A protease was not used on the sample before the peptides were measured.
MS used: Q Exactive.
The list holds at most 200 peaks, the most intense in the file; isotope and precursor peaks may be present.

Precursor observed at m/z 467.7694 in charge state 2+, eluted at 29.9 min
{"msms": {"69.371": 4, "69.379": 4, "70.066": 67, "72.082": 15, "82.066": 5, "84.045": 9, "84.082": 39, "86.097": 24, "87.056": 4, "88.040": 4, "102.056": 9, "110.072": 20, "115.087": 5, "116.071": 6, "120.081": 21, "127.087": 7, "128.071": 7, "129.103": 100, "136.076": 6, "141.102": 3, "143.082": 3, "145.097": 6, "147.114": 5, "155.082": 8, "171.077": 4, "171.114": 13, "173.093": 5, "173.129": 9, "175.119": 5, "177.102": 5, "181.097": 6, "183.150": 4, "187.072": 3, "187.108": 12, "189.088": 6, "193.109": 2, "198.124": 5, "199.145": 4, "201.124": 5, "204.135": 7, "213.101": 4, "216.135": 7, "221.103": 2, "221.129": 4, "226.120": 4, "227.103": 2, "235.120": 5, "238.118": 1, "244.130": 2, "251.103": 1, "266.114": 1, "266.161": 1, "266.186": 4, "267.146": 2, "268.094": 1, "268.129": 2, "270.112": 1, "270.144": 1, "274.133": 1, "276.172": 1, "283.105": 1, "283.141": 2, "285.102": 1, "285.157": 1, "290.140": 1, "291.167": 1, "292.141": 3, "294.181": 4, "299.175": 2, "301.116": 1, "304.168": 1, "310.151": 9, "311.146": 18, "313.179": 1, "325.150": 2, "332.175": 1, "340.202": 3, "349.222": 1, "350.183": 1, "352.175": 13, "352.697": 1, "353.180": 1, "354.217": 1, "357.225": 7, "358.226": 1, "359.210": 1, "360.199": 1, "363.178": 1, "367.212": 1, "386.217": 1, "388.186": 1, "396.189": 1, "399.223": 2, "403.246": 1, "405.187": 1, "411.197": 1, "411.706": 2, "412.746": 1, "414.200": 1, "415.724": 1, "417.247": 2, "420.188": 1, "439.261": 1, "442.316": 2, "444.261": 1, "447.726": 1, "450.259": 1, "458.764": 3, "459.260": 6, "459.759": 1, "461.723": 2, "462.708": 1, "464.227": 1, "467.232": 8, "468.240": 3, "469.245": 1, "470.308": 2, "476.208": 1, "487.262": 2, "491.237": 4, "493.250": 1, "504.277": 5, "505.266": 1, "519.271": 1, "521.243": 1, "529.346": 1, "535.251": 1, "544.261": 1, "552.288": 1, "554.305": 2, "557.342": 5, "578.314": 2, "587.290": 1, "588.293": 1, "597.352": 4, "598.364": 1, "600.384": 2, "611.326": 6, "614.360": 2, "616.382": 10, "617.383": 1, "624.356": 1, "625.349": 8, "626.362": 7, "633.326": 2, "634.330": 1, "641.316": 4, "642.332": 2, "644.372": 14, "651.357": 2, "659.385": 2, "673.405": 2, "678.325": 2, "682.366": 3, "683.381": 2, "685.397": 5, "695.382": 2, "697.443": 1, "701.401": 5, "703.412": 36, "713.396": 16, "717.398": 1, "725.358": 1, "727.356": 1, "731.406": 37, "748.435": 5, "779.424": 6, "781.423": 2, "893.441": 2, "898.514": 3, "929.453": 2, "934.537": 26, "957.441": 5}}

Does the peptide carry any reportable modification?
Nope.

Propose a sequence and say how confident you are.
SLRISSSKG
Estimated confidence: very strong

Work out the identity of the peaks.
- 204.135: y_2 +KG
- 291.167: y_3 +S
- 578.314: y_6 +ISS
- 201.124: b_2 +SL
- 357.225: b_3 +R
- 470.308: b_4 +I
- 557.342: b_5 +S
- 644.372: b_6 +S
- 731.406: b_7 +S
- 187.108: y_2-NH3
- 340.202: b_3-NH3
- 626.362: b_6-H2O
- 713.396: b_7-H2O
- 173.129: a_2
- 442.316: a_4
- 529.346: a_5
- 616.382: a_6
- 703.412: a_7
- 458.764: prec-H2O^2
- 459.260: prec-NH3^2
- 934.537: prec
- 84.082: immonium K-NH3
- 86.097: immonium L/I
- 358.226: b_3 M+1
- 459.759: prec-NH3^2 M+1
- 617.383: a_6 M+1

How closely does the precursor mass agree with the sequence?
The expected m/z is 467.7694, making the error -0.1 ppm.

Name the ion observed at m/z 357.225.
The signal at m/z 357.225 corresponds to b_3, namely the first 3 residues (SLR), charge 1+.